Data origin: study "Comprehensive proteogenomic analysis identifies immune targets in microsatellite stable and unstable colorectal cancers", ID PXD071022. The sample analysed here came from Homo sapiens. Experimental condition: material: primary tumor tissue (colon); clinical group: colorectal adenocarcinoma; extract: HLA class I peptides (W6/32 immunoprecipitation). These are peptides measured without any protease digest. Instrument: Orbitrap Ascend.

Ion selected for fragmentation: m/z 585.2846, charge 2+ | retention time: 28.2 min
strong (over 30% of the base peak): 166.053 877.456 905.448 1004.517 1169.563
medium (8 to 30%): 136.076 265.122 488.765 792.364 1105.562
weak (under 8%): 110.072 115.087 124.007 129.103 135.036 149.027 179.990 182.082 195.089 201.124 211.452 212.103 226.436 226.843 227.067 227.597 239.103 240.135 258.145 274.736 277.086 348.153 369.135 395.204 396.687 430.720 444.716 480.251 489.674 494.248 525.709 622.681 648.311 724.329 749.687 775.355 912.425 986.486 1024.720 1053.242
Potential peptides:
  KEHGPENIVM[Oxidation], 0.99
Formula: C49H80N14O17S
Mass error: -0.0 ppm
Intensity explained: 78%
Bonds covered: 5 of 9
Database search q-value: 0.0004
Neutral mass: 1168.555 Da
Residues the ladder does not order: K1-E2, G4-N7
Peak assignments: 905.448 b(8) | 1004.517 b(9) | 1169.563 parent | 166.053 y(1) | 877.456 a(8) | 265.122 y(2) | 792.364 b(7) | 395.204 b(3) | 396.687 b(7)(2+) | 444.716 b(8)-NH3(2+) | 912.425 y(8) | 201.124 y(2)-CH4SO | 110.072 imm H | 258.145 b(2) | 240.135 b(2)-H2O | 195.089 internal-HG | 494.248 b(9)-NH3(2+)